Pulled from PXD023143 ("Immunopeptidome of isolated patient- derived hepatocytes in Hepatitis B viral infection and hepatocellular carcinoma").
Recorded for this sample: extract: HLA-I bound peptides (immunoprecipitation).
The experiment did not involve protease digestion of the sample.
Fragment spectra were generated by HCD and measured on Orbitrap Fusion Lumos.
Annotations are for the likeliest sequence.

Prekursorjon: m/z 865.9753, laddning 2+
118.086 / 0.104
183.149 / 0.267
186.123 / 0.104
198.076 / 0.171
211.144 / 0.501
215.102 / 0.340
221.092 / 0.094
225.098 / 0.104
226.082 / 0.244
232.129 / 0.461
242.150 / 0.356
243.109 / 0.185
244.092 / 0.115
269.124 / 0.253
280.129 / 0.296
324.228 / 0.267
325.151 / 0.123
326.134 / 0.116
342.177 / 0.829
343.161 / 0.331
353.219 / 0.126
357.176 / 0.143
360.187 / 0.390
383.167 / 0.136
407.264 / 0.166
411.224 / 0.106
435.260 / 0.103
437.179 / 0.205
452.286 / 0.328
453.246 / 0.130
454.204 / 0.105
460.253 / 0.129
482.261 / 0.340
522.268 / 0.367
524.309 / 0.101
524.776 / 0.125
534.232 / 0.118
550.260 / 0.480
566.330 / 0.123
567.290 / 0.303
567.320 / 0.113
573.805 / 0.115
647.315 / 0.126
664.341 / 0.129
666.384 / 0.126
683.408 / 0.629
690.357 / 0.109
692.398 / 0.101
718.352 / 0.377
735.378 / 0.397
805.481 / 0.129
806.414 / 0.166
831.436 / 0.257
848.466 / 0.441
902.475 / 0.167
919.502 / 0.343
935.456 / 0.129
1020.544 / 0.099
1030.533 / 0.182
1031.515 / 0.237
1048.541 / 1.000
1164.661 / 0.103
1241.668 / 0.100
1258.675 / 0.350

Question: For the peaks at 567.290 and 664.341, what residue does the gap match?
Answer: A gap of 97.051 fits proline (P), residue mass 97.053.

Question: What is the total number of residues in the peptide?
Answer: 18 residues in total.

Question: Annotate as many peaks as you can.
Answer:
118.086,y1
232.129,y2
360.187,y3
683.408,y6
1164.661,y11
242.150,b3
453.246,b6
567.290,b7
664.341,b8
735.378,b9
848.466,b10
919.502,b11
1048.541,b12
1258.675,b14
215.102,y2-17
342.177,y3-18
343.161,y3-17
666.384,y6-17
550.260,b7-17
647.315,b8-17
718.352,b9-17
831.436,b10-17
902.475,b11-17
1030.533,b12-18
1031.515,b12-17
1020.544,a12
183.149,internal-PL-28
211.144,internal-PL
243.109,internal-QN
269.124,internal-PGN
324.228,internal-PLI
353.219,internal-PALA
411.224,internal-LAEP
452.286,internal-PLIQ
482.261,internal-PALAE
566.330,internal-PLIQN

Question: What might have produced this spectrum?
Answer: IAGGPGNPALAEPLIQNV - high

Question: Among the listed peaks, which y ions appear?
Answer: y1, y2, y3, y6 and y11.

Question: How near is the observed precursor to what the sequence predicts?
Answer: The deviation from the calculated m/z of 865.9754 is -0.1 ppm.

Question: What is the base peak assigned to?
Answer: The signal at m/z 1048.541 corresponds to b12, namely the first 12 residues (IAGGPGNPALAE), charge 1+.